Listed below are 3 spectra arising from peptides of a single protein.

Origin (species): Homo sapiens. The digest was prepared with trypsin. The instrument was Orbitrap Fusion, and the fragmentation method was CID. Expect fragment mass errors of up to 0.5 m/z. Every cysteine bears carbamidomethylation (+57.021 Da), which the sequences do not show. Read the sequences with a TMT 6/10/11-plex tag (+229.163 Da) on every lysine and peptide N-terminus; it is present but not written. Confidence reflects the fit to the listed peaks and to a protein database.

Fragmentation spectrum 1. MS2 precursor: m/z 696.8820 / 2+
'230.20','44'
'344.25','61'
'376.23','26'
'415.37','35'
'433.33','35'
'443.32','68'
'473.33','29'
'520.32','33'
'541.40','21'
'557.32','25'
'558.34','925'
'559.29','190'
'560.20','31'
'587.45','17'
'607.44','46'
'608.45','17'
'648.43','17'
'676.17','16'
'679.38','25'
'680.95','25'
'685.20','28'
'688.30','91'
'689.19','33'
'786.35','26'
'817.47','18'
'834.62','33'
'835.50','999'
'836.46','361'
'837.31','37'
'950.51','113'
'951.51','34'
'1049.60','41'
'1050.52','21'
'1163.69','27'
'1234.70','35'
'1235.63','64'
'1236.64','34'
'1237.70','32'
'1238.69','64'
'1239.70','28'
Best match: NVDPMSSGK, secure, 99%
Peaks accounted for: y1+ = 376.23 | y2+ = 433.33 | y3+ = 520.32 | y4+ = 607.44 | y6+ = 835.50 | y7+ = 950.51 | y8+ = 1049.60 | b1+ = 344.25 | b2+ = 443.32 | b3+ = 558.34 | b5+ = 786.35 | y6-H2O+ = 817.47 | b3-NH3+ = 541.40 | b3+ isotope = 559.29 | y4+ isotope = 608.45 | y6+ isotope = 836.46 | y7+ isotope = 951.51 | y8+ isotope = 1050.52

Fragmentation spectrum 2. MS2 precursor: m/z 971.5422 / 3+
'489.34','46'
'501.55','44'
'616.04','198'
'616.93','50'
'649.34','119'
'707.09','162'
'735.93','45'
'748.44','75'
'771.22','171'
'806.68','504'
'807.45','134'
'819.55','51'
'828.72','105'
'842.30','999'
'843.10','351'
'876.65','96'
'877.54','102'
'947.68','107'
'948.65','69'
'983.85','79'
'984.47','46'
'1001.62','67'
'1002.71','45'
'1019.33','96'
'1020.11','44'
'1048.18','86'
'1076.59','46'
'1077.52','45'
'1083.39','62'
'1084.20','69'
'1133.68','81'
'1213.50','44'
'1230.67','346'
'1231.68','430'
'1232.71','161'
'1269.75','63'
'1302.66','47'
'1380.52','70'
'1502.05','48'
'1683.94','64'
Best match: AETKLPGQEGAAAPGEAGAVCLK, secure, 99%
Peaks accounted for: y2+ = 489.34 | y3+ = 649.34 | y4+ = 748.44 | y5+ = 819.55 | y6+ = 876.65 | y8+ = 1076.59 | y9+ = 1133.68 | y10+ = 1230.67 | y10++ = 616.04 | y21+++ = 828.72 | b5+ = 1001.62 | b5++ = 501.55 | b9++ = 707.09 | b11++ = 771.22 | b12++ = 806.68 | b13++ = 842.30 | b17++ = 1019.33 | b19++ = 1083.39 | y7+ or y18-H2O++ = 947.68 | b5+ isotope = 1002.71

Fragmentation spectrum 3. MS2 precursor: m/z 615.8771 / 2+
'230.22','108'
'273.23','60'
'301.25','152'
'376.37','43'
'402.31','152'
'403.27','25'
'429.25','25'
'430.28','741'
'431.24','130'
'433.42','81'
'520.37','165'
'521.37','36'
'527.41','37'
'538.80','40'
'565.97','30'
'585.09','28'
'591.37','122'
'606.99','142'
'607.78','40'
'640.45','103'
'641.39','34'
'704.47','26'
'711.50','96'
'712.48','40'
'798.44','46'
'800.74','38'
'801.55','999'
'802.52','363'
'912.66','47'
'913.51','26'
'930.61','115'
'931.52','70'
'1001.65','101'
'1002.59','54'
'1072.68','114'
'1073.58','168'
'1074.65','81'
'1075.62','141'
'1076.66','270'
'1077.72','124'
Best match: AEPLASGK, secure, 99%
Peaks accounted for: y1+ = 376.37 | y2+ = 433.42 | y3+ = 520.37 | y4+ = 591.37 | y5+ = 704.47 | y6+ = 801.55 | y7+ = 930.61 | b1+ = 301.25 | b2+ = 430.28 | b3+ = 527.41 | b4+ = 640.45 | b5+ = 711.50 | b6+ = 798.44 | y7-H2O+ = 912.66 | a1+ = 273.23 | a2+ = 402.31 | precursor-H2O++ = 606.99 | b2+ isotope = 431.24 | y3+ isotope = 521.37 | b4+ isotope = 641.39 | b5+ isotope = 712.48 | y6+ isotope = 802.52 | y7+ isotope = 931.52

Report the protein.
G protein-regulated inducer of neurite outgrowth 1 (GPRIN1, Q7Z2K8).

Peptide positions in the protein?
NVDPMSSGK (407-415), AETKLPGQEGAAAPGEAGAVCLK (638-660), AEPLASGK (678-685).

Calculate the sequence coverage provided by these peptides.
40 of the 1008 residues, or 4%.